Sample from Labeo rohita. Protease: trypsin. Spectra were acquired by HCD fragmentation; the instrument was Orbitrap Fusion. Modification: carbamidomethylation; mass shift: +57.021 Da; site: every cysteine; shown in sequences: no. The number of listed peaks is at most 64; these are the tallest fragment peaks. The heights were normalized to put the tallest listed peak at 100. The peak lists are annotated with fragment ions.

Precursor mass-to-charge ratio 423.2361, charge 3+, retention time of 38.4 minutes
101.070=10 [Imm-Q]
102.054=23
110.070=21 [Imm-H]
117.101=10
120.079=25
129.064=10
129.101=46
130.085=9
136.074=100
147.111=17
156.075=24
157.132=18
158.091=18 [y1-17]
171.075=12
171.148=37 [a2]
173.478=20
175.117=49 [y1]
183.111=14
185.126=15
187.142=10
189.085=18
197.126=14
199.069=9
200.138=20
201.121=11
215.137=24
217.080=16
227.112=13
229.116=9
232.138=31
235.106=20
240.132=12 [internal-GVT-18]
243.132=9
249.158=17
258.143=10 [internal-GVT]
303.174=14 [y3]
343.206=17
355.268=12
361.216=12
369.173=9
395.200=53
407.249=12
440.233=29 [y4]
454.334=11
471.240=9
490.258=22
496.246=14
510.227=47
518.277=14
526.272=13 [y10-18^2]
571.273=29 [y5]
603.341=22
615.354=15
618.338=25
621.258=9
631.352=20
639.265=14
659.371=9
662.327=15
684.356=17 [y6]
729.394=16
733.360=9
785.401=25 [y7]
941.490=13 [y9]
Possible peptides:
1) VVQGVTLMHGAR: confident
Elemental formula: C54H94N18O15S; Precursor mass error: -0.2 ppm; Share of listed intensity explained: 24%; Cleavages seen: 7 of 11; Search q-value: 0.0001
Another precursor seems to contribute: KLLVSSEDYGR/3 at m/z 422.89, with y2 232.138, b3 355.268, y3 395.200, b4 454.334, y4 510.227, y5 639.265